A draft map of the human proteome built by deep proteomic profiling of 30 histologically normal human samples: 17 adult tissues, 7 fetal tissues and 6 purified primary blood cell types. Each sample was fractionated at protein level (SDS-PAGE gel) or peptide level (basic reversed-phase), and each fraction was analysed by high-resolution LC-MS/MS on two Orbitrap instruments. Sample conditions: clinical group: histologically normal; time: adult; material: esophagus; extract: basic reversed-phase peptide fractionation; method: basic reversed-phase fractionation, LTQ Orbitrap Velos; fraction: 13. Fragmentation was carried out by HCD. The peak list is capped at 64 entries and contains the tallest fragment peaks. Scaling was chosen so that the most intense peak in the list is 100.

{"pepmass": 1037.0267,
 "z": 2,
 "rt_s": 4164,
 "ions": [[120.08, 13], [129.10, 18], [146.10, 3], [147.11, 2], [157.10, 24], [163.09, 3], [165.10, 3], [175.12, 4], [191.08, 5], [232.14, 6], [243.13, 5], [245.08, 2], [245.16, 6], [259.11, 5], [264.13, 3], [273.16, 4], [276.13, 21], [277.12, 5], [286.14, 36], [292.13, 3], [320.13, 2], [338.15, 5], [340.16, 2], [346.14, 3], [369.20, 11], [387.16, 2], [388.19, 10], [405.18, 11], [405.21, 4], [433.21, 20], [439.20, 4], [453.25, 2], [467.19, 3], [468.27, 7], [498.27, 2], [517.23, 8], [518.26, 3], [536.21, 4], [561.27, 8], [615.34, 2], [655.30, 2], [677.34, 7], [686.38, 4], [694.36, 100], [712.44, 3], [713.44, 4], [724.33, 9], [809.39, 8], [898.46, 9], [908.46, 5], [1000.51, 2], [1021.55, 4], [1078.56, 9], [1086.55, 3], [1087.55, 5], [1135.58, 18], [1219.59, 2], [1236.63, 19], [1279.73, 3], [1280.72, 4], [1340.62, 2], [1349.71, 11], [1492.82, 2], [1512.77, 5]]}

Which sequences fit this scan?
1. [Carbamyl]-LEFQYLTGGLVDPEVHGR - 99%

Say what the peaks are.
- y6, 694.36
- b2, 286.14
- b1, 157.10
- int. FQ, 276.13
- b3, 433.21
- y12, 1236.63
- a1, 129.10
- y11, 1135.58
- F immonium, 120.08
- y13, 1349.71
- int. EFQ, 405.18
- y3, 369.20
- y10, 1078.56
- b5, 724.33
- b4, 561.27
- y7, 809.39
- y4, 468.27
- y6-NH3, 677.34
- y2, 232.14
- int. EF-H2O, 259.11
- int. EF, 277.12
- y14, 1512.77
- y8, 908.46
- y9, 1021.55
- int. FQY, 439.20
- a3, 405.21
- y1, 175.12
- int. QY-CO, 264.13
- int. QY, 292.13
- int. EFQ-H2O, 387.16